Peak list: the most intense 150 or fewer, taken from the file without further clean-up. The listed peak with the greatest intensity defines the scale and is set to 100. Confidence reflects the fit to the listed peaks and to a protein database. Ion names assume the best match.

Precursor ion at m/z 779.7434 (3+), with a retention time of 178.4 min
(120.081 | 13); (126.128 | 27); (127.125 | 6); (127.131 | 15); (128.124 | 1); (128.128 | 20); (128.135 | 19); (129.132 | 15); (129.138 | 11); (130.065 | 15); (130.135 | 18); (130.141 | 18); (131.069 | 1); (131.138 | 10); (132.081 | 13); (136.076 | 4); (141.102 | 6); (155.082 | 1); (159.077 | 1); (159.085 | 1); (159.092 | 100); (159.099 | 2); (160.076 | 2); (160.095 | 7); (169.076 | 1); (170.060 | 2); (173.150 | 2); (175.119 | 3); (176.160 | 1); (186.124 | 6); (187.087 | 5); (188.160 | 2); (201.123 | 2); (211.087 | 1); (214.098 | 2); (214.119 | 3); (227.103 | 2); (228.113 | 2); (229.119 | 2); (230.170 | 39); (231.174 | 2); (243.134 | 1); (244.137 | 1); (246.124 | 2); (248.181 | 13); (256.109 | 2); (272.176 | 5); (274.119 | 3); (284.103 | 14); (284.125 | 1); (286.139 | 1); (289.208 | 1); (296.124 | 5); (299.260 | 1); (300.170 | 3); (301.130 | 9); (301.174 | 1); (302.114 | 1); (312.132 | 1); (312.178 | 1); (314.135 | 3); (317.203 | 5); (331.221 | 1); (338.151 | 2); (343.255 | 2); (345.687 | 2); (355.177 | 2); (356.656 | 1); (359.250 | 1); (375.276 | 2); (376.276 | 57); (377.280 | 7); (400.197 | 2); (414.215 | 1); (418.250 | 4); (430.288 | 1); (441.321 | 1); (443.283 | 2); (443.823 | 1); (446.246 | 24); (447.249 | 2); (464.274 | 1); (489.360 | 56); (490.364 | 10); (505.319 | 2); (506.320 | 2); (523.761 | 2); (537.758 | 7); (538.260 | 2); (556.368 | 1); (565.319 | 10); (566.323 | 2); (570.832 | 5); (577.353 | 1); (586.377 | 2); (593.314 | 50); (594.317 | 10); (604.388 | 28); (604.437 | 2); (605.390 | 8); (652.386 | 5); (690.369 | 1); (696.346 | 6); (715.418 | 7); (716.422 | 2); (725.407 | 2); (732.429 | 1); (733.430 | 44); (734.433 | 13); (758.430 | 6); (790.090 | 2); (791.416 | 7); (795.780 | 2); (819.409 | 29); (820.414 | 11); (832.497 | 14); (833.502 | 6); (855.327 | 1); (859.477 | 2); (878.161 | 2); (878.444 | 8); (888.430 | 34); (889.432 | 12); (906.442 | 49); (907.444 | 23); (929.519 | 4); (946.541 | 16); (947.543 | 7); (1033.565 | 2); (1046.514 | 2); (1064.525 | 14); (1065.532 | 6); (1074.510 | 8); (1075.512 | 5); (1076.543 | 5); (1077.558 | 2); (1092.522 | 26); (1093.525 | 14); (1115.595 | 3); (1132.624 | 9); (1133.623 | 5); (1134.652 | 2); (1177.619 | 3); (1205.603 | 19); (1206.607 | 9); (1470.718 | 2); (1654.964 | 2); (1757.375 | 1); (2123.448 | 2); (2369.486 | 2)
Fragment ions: 376.276 (y1 +K[TMT6plex]) | 489.360 (y2 +L) | 604.388 (y3 +D) | 733.430 (y4 +E) | 832.497 (y5 +V) | 946.541 (y6 +N) | 1132.624 (y7 +W) | 317.203 (b1 +[TMT6plex]-S) | 446.246 (b2 +E) | 593.314 (b3 +F) | 690.369 (b4 +P) | 819.409 (b5 +E) | 906.442 (b6 +S) | 1092.522 (b7 +W) | 1205.603 (b8 +L) | 359.250 (y1-NH3) | 586.377 (y3-H2O) | 715.418 (y4-H2O) | 929.519 (y6-NH3) | 1115.595 (y7-NH3) | 888.430 (b6-H2O) | 1074.510 (b7-H2O) | 289.208 (a1) | 418.250 (a2) | 565.319 (a3) | 791.416 (a5) | 878.444 (a6) | 1064.525 (a7) | 186.124 (NV-CO internal) | 201.123 (VE-CO internal) | 214.119 (NV internal) | 227.103 (PE internal) | 229.119 (VE internal) | 246.124 (SW-CO internal) | 256.109 (SW-H2O internal) | 272.176 (WL-CO internal) | 274.119 (SW internal) | 296.124 (PES-H2O internal) | 300.170 (WL internal) | 301.130 (WN internal) | 314.135 (PES internal) | 400.197 (WNV internal) | 414.215 (LWN internal) | 120.081 (imm. F) | 159.092 (imm. W) | 230.170 (intact tag) | 126.128 (reporter) | 127.125 (reporter) | 127.131 (reporter) | 128.124 (reporter) | 128.128 (reporter) | 128.135 (reporter) | 129.132 (reporter) | 129.138 (reporter) | 130.135 (reporter) | 130.141 (reporter) | 131.138 (reporter) | 160.095 (imm. W iso1) | 231.174 (intact tag iso1) | 301.174 (WL internal iso1) | 377.280 (y1 iso1) | 447.249 (b2 iso1) | 490.364 (y2 iso1) | 566.323 (a3 iso1) | 594.317 (b3 iso1) | 605.390 (y3 iso1) | 716.422 (y4-H2O iso1) | 734.433 (y4 iso1) | 820.414 (b5 iso1) | 833.502 (y5 iso1) | 889.432 (b6-H2O iso1) | 907.444 (b6 iso1) | 947.543 (y6 iso1) | 1065.532 (a7 iso1) | 1075.512 (b7-H2O iso1) | 1093.525 (b7 iso1) | 1133.623 (y7 iso1) | 1206.607 (b8 iso1)
Putative IDs:
* [TMT6plex]-SEFPESWLWNVEDLK[TMT6plex], probability 99%
PTMs: a TMT 6/10/11-plex tag on the N-terminus and a TMT 6/10/11-plex tag on K15 | Explained intensity: 84% | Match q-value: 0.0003 | Protein match: Complement C3 (C3, P01024) | Organism: Homo sapiens | Measured neutral mass: 2336.208 Da

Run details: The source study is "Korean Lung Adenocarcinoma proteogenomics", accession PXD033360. Sample source (organism): Homo sapiens. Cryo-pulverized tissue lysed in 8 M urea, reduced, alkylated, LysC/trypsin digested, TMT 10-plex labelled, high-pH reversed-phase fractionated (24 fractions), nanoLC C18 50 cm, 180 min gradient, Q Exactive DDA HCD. Experimental condition: material: lung tissue; clinical group: never-smoker lung adenocarcinoma without EGFR or ALK alteration; extract: tryptic peptides, high-pH reversed-phase fraction, global proteome; fraction: 19. Enzymatic digestion was performed using trypsin. Instrument: Q Exactive; fragmentation: HCD.